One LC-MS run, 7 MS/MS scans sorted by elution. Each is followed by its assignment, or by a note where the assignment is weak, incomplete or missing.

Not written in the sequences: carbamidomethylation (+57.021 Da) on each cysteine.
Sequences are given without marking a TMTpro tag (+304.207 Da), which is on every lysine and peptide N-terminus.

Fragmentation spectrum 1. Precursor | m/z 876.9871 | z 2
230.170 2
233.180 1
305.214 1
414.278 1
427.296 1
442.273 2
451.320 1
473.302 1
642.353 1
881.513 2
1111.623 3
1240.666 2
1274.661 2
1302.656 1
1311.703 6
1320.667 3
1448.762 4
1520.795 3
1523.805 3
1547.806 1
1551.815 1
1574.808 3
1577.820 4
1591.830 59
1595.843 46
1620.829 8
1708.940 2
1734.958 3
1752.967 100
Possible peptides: unassigned
Precursor neutral mass: 1751.960 Da

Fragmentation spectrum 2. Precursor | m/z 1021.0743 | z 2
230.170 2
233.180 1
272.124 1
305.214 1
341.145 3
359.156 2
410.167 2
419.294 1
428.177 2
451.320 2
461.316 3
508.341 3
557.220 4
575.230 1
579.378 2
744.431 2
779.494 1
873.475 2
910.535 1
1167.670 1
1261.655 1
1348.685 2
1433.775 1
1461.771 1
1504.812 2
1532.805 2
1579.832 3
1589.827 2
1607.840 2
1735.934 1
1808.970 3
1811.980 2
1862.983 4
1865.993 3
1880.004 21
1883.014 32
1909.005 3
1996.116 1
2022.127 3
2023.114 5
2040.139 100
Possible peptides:
#1 RPGEEGTVMSLAGK at M+1 - 90%
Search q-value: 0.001; Precursor neutral mass: 2040.134 Da (M+1 peak); Residues whose order the peaks leave open: P2-E4, G6-V8
Identified fragments:
  2040.14 p
  508.34 y(2)
  461.32 b(1)
  1579.83 y(13)
  579.38 y(3)
  873.48 b(5)
  1532.81 b(12)
  451.32 y(1)
  1504.81 a(12)
  1589.83 b(13)
  744.43 b(4)
  1348.69 b(10)
  1433.78 a(11)
  305.21 tag ion
  779.49 y(5)
  910.54 y(6)
  1261.66 b(9)
  1167.67 y(9)
  1461.77 b(11)

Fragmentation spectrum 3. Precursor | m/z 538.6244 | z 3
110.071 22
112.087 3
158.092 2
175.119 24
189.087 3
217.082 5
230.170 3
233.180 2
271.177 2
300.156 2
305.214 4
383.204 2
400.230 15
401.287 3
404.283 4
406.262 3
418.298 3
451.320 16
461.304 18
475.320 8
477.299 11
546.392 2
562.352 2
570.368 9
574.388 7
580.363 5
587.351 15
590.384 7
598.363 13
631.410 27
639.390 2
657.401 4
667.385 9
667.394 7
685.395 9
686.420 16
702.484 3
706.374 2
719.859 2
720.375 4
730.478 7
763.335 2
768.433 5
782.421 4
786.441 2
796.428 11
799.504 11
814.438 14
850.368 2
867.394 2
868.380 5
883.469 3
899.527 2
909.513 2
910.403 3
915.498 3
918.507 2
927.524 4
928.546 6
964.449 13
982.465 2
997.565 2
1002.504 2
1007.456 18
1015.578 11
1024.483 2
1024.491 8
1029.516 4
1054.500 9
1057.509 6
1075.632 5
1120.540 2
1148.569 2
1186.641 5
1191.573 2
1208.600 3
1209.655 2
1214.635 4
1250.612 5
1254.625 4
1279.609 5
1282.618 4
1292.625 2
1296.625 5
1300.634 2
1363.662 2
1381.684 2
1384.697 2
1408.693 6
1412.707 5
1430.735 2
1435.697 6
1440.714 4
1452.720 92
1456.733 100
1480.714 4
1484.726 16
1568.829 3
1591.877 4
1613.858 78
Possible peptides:
#1 TAIPFTQEPQR plus a sodium ion in place of a proton (+21.982 Da), site not determined - 40%
Precursor neutral mass: 1612.851 Da
Identified fragments:
  1613.86 p
  175.12 y(1)
  1007.46 y(8)-NH3
  400.23 y(3)
  477.30 b(2)
  590.38 b(3)
  1186.64 a(8)
  1214.64 b(8)
  305.21 tag ion
  406.26 b(1)
  910.40 y(7)-NH3
  112.09 imm R-NH3
  1208.60 y(10)
  1191.57 y(10)-NH3
  1024.48 y(8)
  763.34 y(6)-NH3
  383.20 y(3)-NH3
  158.09 y(1)-NH3
  1120.54 y(9)-NH3

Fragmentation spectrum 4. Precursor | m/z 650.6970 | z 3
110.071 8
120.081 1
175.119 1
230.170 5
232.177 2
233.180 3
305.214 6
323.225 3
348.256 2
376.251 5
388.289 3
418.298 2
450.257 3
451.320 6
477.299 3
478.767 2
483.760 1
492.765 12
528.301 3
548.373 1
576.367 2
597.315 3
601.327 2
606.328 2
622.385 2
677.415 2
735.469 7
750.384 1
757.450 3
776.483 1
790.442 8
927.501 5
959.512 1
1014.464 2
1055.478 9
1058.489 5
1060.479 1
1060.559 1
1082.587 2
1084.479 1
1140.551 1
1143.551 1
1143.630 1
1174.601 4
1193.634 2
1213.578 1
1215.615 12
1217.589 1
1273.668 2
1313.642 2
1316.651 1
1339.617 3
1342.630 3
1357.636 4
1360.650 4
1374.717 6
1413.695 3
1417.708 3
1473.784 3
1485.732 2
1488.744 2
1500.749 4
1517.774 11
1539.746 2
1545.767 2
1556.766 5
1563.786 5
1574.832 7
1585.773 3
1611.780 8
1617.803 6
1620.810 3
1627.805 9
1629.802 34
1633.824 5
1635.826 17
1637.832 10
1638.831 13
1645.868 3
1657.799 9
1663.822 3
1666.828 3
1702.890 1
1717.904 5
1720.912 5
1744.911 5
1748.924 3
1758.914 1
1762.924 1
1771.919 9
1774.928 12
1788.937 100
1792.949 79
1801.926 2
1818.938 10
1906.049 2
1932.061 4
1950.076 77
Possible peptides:
#1 ATVTVNTSDLGNK plus a sodium ion in place of a proton (+21.982 Da), site not determined - 40%
Precursor neutral mass: 1949.069 Da
Identified fragments:
  1950.08 p
  1215.62 b(9)
  735.47 y(4)
  1574.83 y(12)
  305.21 tag ion
  1374.72 y(10)
  451.32 y(1)
  376.25 b(1)
  1174.60 y(8)
  1473.78 y(11)
  477.30 b(2)
  348.26 a(1)
  1273.67 y(9)
  576.37 b(3)
  677.42 b(4)
  622.39 y(3)
  1060.56 y(7)
  776.48 b(5)
  548.37 a(3)
  959.51 y(6)

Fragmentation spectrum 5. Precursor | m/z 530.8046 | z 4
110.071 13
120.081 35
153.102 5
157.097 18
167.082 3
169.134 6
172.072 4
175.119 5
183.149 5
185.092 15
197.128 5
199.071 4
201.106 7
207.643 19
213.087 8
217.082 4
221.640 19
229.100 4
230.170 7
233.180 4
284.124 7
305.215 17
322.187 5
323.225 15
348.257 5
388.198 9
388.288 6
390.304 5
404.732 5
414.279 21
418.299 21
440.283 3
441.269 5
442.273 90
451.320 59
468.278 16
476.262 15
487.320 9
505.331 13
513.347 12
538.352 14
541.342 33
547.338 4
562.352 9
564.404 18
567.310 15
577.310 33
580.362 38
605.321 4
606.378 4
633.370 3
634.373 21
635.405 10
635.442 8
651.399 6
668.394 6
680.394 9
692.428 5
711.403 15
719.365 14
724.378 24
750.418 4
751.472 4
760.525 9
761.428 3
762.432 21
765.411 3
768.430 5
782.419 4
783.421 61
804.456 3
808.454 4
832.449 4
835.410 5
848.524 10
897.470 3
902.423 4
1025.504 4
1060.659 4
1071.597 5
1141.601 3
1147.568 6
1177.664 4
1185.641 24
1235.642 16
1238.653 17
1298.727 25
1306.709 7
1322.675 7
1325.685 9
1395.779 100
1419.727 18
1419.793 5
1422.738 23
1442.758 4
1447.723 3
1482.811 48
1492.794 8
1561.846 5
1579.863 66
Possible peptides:
#1 HVPSPLNLEEVQK, carrying a sodium ion in place of a proton (+21.982 Da) at an undetermined site - 90%
Precursor neutral mass: 2119.189 Da
Identified fragments:
  1395.78 y(9)
  442.27 b(1)
  1579.86 y(11)
  451.32 y(1)
  1482.81 y(10)
  541.34 b(2)
  1298.73 y(8)
  1185.64 y(7)
  414.28 a(1)
  221.64 b(1)++
  157.10 internal PS-CO
  305.22 tag ion
  185.09 internal PS
  567.31 internal PLNLE
  110.07 imm H
  513.35 a(2)
  562.35 y(2)-NH3
  169.13 internal VP-CO
  197.13 internal VP
  1071.60 y(6)
  1561.85 y(11)-H2O
  1442.76 b(10)
  167.08 internal PS-H2O

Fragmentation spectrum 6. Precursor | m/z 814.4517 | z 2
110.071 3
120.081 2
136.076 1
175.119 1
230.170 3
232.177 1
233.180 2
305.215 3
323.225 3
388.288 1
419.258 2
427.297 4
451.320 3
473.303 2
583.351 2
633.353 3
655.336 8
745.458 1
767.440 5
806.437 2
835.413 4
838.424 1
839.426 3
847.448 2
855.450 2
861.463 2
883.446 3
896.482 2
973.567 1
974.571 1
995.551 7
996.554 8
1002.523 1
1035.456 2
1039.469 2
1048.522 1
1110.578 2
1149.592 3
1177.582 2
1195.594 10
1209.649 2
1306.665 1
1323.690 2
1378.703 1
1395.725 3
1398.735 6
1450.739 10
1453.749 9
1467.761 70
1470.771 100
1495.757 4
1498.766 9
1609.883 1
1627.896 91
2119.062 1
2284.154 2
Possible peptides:
#1 NVDVEFFK and a sodium ion in place of a proton (+21.982 Da), position not fixed by the fragments - 40%
Precursor neutral mass: 1626.889 Da
Identified fragments:
  1627.90 p
  996.55 y(5) isotope
  995.55 y(5)
  451.32 y(1)
  883.45 b(5)
  633.35 b(3)
  305.22 tag ion
  1149.59 a(7)
  1110.58 y(6)
  120.08 imm F
  1177.58 b(7)
  1209.65 y(7)
  855.45 a(5)
  896.48 y(4)
  419.26 b(1)
  745.46 y(3)

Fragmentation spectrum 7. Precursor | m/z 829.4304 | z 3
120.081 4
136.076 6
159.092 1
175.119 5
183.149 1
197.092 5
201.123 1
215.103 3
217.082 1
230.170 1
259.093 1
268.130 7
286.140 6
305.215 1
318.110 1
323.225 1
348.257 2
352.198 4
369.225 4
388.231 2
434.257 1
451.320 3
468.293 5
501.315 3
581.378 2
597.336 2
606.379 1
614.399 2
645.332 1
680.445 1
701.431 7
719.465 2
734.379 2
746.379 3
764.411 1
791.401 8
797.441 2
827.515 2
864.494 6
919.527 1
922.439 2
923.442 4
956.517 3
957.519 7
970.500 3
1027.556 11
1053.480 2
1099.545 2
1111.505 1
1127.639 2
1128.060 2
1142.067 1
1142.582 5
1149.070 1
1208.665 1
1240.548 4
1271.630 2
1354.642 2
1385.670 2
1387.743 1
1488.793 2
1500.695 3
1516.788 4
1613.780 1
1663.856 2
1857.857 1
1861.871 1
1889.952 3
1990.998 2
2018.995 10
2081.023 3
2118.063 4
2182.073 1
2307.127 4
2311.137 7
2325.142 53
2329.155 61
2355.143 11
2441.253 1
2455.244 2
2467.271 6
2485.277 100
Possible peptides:
#1 TSLIMSLVSEEFPEEVPPR with a sodium ion in place of a proton (+21.982 Da) (unlocalised) - 40%
Precursor neutral mass: 2485.269 Da
Identified fragments:
  2019.00 b(15)
  175.12 y(1)
  468.29 y(4)
  369.23 y(3)
  1516.79 b(11)
  352.20 y(3)-NH3
  120.08 imm F
  2118.06 b(16)
  970.50 y(8)
  1889.95 b(14)
  2081.02 y(18)
  1991.00 a(15)
  1663.86 b(12)
  719.47 b(4)
  1099.55 y(9)
  597.34 y(5)
  1488.79 a(11)
  305.22 tag ion
  606.38 b(3)
  1387.74 b(10)
  919.53 b(6)-H2O

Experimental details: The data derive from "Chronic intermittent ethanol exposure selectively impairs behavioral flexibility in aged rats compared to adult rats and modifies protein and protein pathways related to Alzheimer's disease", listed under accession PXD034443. The origin of the sample is Rattus norvegicus. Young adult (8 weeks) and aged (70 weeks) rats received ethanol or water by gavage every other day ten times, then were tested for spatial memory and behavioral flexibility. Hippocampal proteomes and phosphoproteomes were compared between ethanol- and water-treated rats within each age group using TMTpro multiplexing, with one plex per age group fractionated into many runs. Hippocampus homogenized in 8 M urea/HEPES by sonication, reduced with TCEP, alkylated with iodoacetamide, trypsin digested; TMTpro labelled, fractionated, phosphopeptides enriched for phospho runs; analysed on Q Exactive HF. Recorded for this sample: material: hippocampus; time: aged (70 weeks old at start); tmt mix: ethanol gavage and water gavage rats; fraction: 4. Proteins were proteolysed with trypsin. What were the spectra measured on? Q Exactive HF.